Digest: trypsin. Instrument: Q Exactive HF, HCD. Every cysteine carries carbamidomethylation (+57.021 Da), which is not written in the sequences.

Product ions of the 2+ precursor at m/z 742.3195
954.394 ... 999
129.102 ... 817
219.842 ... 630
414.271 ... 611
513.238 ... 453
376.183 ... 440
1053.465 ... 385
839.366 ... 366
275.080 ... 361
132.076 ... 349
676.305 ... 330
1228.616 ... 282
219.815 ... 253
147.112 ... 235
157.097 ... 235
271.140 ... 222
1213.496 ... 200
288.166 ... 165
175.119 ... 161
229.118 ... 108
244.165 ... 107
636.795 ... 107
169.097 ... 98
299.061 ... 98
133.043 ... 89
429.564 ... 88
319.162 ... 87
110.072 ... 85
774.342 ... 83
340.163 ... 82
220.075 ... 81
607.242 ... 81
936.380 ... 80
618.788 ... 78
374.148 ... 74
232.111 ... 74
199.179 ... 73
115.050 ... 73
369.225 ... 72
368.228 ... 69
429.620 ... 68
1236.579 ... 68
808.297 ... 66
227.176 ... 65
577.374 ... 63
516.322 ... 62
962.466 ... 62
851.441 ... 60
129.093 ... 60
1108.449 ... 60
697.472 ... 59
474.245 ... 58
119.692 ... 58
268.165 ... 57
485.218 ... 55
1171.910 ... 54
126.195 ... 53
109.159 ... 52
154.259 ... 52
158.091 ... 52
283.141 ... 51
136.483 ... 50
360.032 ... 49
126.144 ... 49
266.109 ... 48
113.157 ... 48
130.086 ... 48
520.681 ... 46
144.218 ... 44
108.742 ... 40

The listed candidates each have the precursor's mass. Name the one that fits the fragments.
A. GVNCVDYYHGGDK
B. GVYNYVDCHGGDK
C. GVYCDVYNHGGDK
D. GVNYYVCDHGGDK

A fits best. b and y ions matched in the spectrum: 13 for A, 6 for B, 6 for C and 9 for D.

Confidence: firm
Fragment ions:
| m/z | ion |
|---|---|
| 147.112 | y1 |
| 319.162 | y3 |
| 376.183 | y4 |
| 513.238 | y5 |
| 676.305 | y6 |
| 839.366 | y7 |
| 954.394 | y8 |
| 1053.465 | y9 |
| 1213.496 | y10 |
| 607.242 | y10 2+ |
| 157.097 | b2 |
| 271.140 | b3 |
| 1108.449 | b9 |
| 130.086 | y1-NH3 |
| 936.380 | y8-H2O |
| 129.102 | a2 |
| 115.050 | internal GG |
| 275.080 | internal NC |
| 374.148 | internal VNC |
| 110.072 | Imm-H |
| 133.043 | Imm-C(cam) |